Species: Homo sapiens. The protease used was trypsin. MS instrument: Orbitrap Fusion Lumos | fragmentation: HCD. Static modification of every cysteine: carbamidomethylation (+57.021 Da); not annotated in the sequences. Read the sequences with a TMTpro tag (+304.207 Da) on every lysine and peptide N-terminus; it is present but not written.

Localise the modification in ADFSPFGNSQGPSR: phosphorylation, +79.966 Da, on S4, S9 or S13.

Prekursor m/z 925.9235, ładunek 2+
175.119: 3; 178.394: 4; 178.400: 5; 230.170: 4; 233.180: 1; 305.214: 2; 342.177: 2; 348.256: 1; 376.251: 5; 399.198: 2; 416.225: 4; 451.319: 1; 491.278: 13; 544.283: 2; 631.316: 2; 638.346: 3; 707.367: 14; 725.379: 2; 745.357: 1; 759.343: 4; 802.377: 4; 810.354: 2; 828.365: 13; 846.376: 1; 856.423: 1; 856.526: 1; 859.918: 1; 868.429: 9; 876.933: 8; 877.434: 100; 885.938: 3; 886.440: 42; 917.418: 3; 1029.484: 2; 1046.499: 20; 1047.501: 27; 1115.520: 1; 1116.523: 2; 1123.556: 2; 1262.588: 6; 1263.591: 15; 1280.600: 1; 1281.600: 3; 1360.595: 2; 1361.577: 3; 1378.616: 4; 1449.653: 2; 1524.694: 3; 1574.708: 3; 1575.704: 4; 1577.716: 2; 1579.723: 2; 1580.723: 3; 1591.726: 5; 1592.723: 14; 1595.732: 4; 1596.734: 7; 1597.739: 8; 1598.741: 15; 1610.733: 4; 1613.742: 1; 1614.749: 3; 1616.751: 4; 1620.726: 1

Localization to S4 is in line with y(6) at 631.316, y(8) at 802.377 and y(10) at 1046.499; localization to S9 is not. There is a fit between y(4) at 416.225, y(8) at 802.377 and y(10) at 1046.499 and S4, and none between y(4) at 416.225, y(8) at 802.377 and y(10) at 1046.499 and S13. The modification resides on S4; written in full, ADFS[Phospho]PFGNSQGPSR.

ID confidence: very strong
Annotated peaks: y(1) (175.119), y(4) (416.225), y(5) (544.283), y(6) (631.316), y(7) (745.357), y(8) (802.377), y(10) (1046.499), b(1) (376.251), b(2) (491.278), b(3) (638.346), y(3)-17 (342.177), y(4)-17 (399.198), y(11)-98 (1115.520), y(12)-98 (1262.588), b(4)-98 (707.367), a(1) (348.256), parent-98^2 (876.933), cleaved tag (305.214)